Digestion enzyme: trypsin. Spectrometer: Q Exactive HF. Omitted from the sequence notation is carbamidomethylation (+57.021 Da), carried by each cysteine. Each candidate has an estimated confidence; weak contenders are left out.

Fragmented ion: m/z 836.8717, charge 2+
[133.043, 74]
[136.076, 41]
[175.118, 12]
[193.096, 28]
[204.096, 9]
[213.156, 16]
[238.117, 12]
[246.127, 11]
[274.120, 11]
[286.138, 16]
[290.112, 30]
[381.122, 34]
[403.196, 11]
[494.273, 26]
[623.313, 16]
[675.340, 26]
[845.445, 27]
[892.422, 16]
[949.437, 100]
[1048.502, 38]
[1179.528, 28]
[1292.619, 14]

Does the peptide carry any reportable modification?
No modifications to list.

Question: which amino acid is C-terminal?
R = arginine.

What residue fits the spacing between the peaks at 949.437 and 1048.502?
Between the peaks lies a gap of 99.065, matching valine (V), for which the residue mass is 99.068.

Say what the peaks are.
175.118 y1 +R | 494.273 y4 +AFT | 623.313 y5 +E | 892.422 y8 +GPD | 949.437 y9 +G | 1048.502 y10 +V | 1179.528 y11 +M | 1292.619 y12 +L | 381.122 b3 +GYC | 193.096 a2 | 246.127 int(CL-28) | 274.120 int(CL) | 133.043 imm C(cam) | 136.076 imm Y

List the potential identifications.
GYCLMVGGPDEAFTR (90%)

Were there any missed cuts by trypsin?
No missed cleavages.

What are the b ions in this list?
b3.

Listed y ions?
y1, y4, y5, y8, y9, y10, y11 and y12.